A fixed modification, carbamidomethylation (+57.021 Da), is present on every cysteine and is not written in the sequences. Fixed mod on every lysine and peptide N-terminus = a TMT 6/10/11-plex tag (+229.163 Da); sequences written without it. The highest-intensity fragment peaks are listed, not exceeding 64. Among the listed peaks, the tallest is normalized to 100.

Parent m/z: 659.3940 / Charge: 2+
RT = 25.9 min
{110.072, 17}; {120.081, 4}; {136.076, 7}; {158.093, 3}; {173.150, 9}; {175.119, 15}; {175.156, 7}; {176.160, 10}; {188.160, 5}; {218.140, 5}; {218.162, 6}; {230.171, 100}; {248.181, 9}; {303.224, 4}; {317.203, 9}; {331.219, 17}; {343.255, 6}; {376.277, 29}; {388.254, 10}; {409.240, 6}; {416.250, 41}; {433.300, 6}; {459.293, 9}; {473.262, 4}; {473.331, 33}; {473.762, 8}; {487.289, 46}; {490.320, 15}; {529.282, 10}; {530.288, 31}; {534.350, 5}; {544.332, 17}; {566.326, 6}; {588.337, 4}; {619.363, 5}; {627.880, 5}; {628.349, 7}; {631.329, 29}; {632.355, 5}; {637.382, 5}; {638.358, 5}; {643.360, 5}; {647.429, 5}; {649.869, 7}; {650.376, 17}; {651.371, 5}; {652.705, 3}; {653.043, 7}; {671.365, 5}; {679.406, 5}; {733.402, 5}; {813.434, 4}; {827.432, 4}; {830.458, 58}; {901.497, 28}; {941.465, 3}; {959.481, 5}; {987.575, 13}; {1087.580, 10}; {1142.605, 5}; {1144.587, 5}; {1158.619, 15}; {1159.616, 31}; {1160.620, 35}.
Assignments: 376.28 -> y1 | 433.30 -> y2 | 534.35 -> y3 | 647.43 -> y4 | 987.58 -> y7 | 331.22 -> b1 | 671.37 -> b4 | 303.22 -> a1 | 650.38 -> precursor-18(2+) | 230.17 -> cleaved tag
Possible sequences:
1. TPQDLTGK, very likely
Calculated monoisotopic mass: 1316.7706 Da
Backbone bonds with an ion: 5 of 7
Order not shown by the fragments: P2-D4

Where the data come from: Source species: Rattus norvegicus. Experimental condition: material: adenohypophysis; multiplexed conditions: negative control and GnRH (gonadorelin) treated. Digestion protease: trypsin. Instrument and fragmentation method: Q Exactive HF, HCD.